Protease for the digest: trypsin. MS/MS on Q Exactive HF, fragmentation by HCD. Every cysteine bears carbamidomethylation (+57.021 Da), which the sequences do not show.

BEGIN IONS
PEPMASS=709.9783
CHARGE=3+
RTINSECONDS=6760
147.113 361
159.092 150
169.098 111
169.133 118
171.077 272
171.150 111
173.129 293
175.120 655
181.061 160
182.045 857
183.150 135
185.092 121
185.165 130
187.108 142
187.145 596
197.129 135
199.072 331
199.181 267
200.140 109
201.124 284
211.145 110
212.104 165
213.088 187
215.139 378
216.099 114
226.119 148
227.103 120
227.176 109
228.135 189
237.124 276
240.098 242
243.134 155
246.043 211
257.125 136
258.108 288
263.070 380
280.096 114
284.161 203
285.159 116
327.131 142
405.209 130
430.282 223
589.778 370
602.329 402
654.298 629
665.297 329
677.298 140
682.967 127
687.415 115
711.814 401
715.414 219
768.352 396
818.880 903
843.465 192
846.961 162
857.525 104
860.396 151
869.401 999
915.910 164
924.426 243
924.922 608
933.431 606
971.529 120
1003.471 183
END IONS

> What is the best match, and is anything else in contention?
DM(+15.99)QTTIDELREDMETER 0.99

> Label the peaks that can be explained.
175.12 is y1 +R; 405.21 is y3 +TE; 665.30 is y5 +ME; 589.78 is y9²⁺; 654.30 is y10²⁺ +E; 711.81 is y11²⁺ +D; 768.35 is y12²⁺ +I; 818.88 is y13²⁺ +T; 869.40 is y14²⁺ +T; 933.43 is y15²⁺ +Q; 263.07 is b2 +DM(+15.99); 860.40 is y14-H2O²⁺; 924.43 is y15-H2O²⁺; 924.92 is y15-NH3²⁺; 199.07 is b2-CH4SO; 327.13 is b3-CH4SO

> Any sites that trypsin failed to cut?
The enzyme failed to cut after R10, giving a count of 1.

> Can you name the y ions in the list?
y1, y3, y5, y9, y10, y11, y12, y13, y14 and y15.

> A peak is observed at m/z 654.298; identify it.
It is y10²⁺ at m/z 654.298: the last 10 residues (ELREDMETER), charge 2+.

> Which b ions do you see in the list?
b2.